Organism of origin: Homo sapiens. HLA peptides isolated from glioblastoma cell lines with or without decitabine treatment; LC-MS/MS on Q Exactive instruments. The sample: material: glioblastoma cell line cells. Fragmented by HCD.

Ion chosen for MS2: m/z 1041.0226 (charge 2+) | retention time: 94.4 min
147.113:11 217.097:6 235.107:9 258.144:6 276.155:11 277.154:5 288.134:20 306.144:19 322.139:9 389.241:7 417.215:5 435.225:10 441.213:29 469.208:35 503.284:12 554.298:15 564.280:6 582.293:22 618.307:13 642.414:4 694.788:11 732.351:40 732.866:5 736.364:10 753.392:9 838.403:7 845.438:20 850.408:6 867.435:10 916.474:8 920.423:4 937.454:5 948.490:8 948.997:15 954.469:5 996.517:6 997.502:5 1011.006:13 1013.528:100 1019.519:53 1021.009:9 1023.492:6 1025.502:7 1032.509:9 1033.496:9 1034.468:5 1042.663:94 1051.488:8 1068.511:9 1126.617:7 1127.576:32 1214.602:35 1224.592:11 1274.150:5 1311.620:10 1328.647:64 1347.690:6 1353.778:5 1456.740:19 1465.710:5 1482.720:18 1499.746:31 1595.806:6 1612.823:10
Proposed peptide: FSAYIK[Carbamyl]NSNPALNDNLEK, probability 99%
Chemical formula: C91H141N25O31 | Backbone bonds with an ion: 16 of 17 | Protein: Chloride intracellular channel protein 1 (CLIC1, O00299) | Species: Homo sapiens | Residues the ladder does not order: F1-S2
Matched peaks: 147.113 (y1+), 276.155 (y2+), 389.241 (y3+), 503.284 (y4+), 618.307 (y5+), 732.351 (y6+), 845.438 (y7+), 916.474 (y8+), 1013.528 (y9+), 1127.576 (y10+), 1214.602 (y11+), 1328.647 (y12+), 1499.746 (y13+), 1612.823 (y14+), 235.107 (b2+), 306.144 (b3+), 469.208 (b4+), 582.293 (b5+), 753.392 (b6+), 867.435 (b7+), 954.469 (b8+), 1068.511 (b9+), 258.144 (y2-H2O+), 1311.620 (y12-NH3+), 1482.720 (y13-NH3+), 1595.806 (y14-NH3+), 217.097 (b2-H2O+), 288.134 (b3-H2O+), 736.364 (b6-NH3+), 850.408 (b7-NH3+), 1051.488 (b9-NH3+), 441.213 (a4+), 554.298 (a5+), 1032.509 (p-NH3++), 277.154 (internal YI), 322.139 (internal SAY), 435.225 (internal SAYI)